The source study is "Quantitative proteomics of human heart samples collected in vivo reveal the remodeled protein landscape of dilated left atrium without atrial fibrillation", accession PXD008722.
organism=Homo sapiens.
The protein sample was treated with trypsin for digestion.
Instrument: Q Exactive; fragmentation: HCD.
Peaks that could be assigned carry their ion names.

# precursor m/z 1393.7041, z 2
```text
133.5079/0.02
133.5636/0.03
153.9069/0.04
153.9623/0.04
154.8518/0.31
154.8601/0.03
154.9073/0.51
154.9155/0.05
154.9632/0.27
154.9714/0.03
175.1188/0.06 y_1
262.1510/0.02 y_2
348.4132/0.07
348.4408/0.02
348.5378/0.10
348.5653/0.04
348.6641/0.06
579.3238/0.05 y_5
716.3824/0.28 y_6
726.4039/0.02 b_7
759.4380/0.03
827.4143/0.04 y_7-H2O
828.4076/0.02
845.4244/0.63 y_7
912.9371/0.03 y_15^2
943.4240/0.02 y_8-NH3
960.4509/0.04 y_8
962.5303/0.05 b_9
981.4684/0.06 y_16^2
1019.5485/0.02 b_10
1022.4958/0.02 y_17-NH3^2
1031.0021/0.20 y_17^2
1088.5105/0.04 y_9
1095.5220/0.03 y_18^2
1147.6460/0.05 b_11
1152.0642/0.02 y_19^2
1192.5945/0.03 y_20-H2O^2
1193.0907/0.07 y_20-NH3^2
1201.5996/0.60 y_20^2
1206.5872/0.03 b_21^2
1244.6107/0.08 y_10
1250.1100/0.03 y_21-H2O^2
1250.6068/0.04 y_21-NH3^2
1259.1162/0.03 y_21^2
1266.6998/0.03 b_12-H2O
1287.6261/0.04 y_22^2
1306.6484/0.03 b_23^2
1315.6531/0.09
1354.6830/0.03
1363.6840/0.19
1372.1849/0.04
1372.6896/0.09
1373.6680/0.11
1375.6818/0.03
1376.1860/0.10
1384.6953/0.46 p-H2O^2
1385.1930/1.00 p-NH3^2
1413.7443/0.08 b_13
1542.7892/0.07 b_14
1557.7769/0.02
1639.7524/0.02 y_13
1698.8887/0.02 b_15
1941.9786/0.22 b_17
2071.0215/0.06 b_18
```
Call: VLGDVIEVHGKHEERQDEHGFISR 99%
PTMs: none
Calculated mass: 2785.3896 Da
Cleavages seen: 20 of 23
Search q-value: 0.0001
Protein match: Alpha-crystallin B chain (CRYAB, P02511)
Position in protein: 93-116
Species: Homo sapiens
Neutral mass: 2785.394 Da